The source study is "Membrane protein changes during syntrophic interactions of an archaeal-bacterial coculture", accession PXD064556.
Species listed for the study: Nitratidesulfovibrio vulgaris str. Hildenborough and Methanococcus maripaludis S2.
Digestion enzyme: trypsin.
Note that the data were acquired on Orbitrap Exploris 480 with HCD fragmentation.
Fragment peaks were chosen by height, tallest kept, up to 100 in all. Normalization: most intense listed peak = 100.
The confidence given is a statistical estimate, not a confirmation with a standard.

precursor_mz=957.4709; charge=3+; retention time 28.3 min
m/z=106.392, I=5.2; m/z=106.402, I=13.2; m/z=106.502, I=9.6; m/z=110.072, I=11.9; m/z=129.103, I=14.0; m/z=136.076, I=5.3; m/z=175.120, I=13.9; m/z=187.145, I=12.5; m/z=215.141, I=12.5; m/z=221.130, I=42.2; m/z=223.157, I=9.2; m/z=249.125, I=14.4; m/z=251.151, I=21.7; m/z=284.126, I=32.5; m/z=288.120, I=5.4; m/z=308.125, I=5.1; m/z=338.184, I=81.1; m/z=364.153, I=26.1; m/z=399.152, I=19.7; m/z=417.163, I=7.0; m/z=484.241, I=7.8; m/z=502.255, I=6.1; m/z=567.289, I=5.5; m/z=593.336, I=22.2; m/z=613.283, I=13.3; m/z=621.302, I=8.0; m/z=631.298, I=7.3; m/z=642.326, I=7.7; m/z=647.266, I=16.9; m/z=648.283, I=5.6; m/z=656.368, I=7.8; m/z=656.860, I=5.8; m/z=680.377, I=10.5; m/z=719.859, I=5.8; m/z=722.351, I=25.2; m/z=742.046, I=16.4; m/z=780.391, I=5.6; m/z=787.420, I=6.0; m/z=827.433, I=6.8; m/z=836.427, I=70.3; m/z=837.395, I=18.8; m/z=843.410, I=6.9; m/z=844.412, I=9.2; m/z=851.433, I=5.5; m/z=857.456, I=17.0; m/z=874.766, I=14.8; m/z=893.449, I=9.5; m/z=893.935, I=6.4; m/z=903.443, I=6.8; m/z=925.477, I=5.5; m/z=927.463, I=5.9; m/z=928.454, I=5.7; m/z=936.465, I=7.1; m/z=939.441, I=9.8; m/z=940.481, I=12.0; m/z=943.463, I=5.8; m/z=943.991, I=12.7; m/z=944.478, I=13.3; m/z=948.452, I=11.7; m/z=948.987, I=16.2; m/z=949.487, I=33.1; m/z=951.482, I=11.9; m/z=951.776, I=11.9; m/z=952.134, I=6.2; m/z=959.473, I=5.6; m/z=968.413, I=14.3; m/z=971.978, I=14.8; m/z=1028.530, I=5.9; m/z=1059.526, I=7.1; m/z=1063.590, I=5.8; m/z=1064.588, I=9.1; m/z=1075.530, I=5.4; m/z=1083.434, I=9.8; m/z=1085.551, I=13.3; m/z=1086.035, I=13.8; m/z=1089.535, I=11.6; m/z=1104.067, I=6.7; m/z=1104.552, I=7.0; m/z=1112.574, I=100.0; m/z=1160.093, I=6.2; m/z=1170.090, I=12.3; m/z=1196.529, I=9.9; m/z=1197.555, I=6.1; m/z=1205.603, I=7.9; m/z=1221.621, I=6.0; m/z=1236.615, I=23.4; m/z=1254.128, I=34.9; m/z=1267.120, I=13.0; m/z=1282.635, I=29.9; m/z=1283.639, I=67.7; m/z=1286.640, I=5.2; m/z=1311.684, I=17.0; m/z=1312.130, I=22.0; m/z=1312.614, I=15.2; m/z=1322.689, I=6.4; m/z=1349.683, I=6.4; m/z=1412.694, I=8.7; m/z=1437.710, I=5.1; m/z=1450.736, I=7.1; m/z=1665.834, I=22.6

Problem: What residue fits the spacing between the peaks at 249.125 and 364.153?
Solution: Here the gap is 115.028, a match for aspartate (D) with its residue mass of 115.027.

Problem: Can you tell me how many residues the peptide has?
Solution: Residue count: 25.

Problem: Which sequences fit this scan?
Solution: TFDPADPALHRPDLKLDMDTPADYR (99%)

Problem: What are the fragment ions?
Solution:
110.072 → imm(H)
136.076 → imm(Y)
175.120 → y1
221.130 → a2
249.125 → b2
284.126 → internal-DPA
338.184 → y2
364.153 → b3
399.152 → internal-DPAD
621.302 → y5
647.266 → b6
722.351 → y6
874.766 → y23^3
903.443 → y15^2
928.454 → b9
951.482 → p-H2O^3
968.413 → y8
971.978 → y16^2
1028.530 → y17^2
1083.434 → y9
1104.067 → y19-NH3^2
1112.574 → y19^2
1170.090 → y20^2
1196.529 → y10
1205.603 → y21^2
1221.621 → b11
1254.128 → y22^2
1267.120 → b23^2
1437.710 → y12